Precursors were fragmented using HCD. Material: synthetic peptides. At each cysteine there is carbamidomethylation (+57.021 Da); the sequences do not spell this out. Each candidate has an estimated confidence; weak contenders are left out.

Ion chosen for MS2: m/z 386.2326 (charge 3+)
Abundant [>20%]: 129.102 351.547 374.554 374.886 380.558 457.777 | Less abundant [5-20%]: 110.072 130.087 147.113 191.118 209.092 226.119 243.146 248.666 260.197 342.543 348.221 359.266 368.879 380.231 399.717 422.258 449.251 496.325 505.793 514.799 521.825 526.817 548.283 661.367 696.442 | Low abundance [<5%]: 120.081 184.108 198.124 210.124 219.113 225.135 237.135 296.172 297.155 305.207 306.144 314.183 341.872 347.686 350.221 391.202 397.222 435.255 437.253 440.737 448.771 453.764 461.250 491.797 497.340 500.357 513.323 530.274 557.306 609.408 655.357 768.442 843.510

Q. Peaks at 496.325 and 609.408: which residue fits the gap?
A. Difference 113.083, in line with leucine or isoleucine (L/I) (residue mass 113.084).

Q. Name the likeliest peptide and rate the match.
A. NKAFSLHVLK 0.99

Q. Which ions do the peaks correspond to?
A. 380.558 p-NH3^3+, 457.777 y8^2+, 129.102 y1-H2O, 399.717 b7^2+, 422.258 y7^2+, 248.666 y4^2+, 496.325 y4, 696.442 y6, 449.251 b8^2+, 521.825 y9^2+, 359.266 y3, 226.119 b2-NH3, 191.118 internal-AF-CO, 147.113 y1, 348.221 y9^3+, 505.793 b9^2+, 380.231 p-H2O^3+, 110.072 imm. H, 548.283 b5, 260.197 y2, 130.087 y1-NH3, 243.146 b2, 661.367 b6, 219.113 internal-AF, 448.771 y8-H2O^2+, 120.081 imm. F, 609.408 y5, 314.183 b3, 391.202 b7-NH3^2+, 843.510 y7, 237.135 internal-HV, 305.207 y5^2+, 440.737 b8-NH3^2+, 530.274 b5-H2O, 461.250 b4, 225.135 b2-H2O, 350.221 internal-LHV, 296.172 b3-H2O, 306.144 internal-AFS, 437.253 internal-SLHV, 297.155 b3-NH3